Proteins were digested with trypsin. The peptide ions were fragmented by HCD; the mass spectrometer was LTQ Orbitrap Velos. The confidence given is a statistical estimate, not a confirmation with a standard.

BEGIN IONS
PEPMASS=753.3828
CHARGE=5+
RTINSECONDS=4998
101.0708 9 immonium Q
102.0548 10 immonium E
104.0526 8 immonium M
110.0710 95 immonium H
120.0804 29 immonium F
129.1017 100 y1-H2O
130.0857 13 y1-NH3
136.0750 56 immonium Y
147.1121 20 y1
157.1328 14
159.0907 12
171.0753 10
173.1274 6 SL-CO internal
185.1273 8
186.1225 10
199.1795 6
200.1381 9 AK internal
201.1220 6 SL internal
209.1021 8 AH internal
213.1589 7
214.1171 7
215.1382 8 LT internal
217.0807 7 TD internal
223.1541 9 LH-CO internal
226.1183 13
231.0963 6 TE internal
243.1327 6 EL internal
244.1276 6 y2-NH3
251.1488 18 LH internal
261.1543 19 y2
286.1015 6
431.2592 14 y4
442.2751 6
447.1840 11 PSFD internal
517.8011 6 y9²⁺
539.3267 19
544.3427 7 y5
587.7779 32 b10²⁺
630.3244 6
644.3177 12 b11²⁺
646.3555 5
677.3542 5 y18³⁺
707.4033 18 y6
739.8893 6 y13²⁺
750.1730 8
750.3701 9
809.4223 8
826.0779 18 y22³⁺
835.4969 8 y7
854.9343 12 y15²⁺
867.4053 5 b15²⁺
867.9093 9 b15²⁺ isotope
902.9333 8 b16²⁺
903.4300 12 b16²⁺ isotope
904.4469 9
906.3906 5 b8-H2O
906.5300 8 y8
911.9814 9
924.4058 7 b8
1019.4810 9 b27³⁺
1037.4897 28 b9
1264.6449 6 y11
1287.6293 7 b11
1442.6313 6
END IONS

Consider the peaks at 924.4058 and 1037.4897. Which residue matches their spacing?
Taking the difference yields 113.0839, in agreement with leucine or isoleucine (L/I), residue mass 113.0841.

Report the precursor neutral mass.
Applying (m/z − 1.00728) × 5 yields 3761.878 Da.

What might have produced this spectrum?
KMDEYVASLHLPSFDAHLTELTDDQAKYLGLNK - 0.90